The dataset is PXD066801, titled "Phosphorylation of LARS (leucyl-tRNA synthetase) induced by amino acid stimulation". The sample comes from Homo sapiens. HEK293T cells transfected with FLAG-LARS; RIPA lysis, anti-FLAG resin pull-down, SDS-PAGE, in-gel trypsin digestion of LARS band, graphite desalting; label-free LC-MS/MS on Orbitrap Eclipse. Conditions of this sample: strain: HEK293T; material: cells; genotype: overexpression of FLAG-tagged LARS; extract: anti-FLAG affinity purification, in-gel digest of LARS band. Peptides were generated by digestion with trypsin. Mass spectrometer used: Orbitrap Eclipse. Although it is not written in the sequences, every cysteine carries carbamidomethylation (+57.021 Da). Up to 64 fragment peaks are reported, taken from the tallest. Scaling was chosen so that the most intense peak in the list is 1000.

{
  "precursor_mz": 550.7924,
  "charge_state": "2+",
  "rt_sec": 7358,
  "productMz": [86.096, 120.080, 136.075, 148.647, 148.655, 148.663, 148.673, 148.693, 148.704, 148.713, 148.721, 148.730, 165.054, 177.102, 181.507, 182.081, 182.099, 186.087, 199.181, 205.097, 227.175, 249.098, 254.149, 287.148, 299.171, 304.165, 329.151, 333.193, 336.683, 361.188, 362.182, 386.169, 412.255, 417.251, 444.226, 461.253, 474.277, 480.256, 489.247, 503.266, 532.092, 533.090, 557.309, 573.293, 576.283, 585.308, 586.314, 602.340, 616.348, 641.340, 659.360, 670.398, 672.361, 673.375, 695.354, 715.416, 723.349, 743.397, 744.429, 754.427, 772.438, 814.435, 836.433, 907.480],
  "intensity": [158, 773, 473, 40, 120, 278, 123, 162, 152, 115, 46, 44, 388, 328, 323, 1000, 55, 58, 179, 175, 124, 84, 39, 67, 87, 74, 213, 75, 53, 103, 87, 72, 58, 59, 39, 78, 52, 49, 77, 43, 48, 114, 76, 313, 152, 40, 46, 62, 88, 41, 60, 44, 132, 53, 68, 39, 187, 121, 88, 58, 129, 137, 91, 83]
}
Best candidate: IIGQFGVGFY
How sure: low
Not ruled out: LIGQFGVGFY (low)
The I/L forms fit the peaks equally well.
Assignments, assuming the first:
L/I immonium	86.10
F immonium	120.08
Y immonium	136.08
y1	182.08
a2	199.18
b2	227.18
int(IGQ)	299.17
int(FGV)	304.17
y2	329.15
int(FGVG)	361.19
y3	386.17
b4	412.26
b6	616.35
b7	715.42
b8-H2O	754.43
b8	772.44